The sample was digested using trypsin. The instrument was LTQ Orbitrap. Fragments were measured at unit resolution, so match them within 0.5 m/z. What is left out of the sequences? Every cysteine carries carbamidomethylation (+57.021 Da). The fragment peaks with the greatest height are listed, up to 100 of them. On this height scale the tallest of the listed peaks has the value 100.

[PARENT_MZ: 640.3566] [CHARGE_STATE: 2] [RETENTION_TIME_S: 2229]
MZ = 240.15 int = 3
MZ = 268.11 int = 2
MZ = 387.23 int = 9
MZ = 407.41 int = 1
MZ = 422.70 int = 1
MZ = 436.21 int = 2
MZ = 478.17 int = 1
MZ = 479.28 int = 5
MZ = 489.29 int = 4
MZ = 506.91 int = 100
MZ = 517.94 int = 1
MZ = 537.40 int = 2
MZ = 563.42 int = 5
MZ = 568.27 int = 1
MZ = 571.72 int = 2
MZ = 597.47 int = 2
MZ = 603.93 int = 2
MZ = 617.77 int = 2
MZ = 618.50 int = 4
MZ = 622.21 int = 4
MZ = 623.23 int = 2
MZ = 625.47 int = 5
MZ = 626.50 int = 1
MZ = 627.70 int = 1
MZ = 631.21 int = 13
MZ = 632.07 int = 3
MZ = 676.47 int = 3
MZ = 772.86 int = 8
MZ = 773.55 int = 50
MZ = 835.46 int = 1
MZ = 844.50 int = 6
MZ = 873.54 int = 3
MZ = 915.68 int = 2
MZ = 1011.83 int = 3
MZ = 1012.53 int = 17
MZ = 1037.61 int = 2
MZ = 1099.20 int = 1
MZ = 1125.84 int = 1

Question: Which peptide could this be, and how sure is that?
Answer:
1. GPLPAAPPTAPER(+6.02) | firm

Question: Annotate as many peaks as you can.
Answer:
- a3, 240.15
- y7 2+, 387.23
- a6, 479.28
- b6-H2O, 489.29
- y10 2+, 506.91
- y11 2+, 563.42
- p-H2O 2+, 631.21
- y6, 676.47
- y7, 773.55
- y8, 844.50
- b10, 873.54
- y9, 915.68
- y10, 1012.53

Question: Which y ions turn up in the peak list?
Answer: y6, y7, y8, y9, y10 and y11.

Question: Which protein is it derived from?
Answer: Reticulon-4 (Rtn4, Q99P72), residues 90 to 102.

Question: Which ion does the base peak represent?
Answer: m/z 506.91: y10 2+, the last 10 residues (PAAPPTAPER), charge 2+.